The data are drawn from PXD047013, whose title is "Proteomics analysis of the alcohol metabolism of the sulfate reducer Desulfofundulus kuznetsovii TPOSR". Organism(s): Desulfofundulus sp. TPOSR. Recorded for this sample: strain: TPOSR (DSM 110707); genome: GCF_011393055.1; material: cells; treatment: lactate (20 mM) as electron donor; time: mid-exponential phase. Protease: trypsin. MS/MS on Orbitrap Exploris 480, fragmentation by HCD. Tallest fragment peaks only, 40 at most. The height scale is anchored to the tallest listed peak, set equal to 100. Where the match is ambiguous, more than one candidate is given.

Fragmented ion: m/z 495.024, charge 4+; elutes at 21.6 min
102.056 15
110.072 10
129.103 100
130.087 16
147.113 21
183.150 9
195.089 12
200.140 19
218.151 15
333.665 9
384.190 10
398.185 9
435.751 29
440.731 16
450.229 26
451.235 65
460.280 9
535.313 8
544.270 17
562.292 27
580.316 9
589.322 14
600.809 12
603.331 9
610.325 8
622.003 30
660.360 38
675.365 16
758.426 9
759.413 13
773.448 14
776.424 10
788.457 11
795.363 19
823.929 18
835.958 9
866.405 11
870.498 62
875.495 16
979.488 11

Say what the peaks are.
{"y1 +K": 147.113, "y2 +A": 218.151, "y4 +EL": 460.280, "y5 +E": 589.322, "y6 +A": 660.360, "y7 +L": 773.448, "y8 +P": 870.498, "y8^2+": 435.751, "y10^2+ +AK": 535.313, "y17^3+": 622.003, "b6^2+": 333.665, "b7 +E": 795.363, "b7^2+": 398.185, "b9 +IA": 979.488, "b14^2+": 759.413, "b15^2+ +E": 823.929, "y1-H2O": 129.103, "y1-NH3": 130.087, "y2-H2O": 200.140, "internal GH": 195.089, "Imm-E": 102.056, "Imm-H": 110.072}

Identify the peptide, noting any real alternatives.
#1 LGHKDDEIAKPLAEELAK (very strong)

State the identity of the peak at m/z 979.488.
The peak at m/z 979.488 is assigned to b9, which represents the first 9 residues (LGHKDDEIA), charge 1+.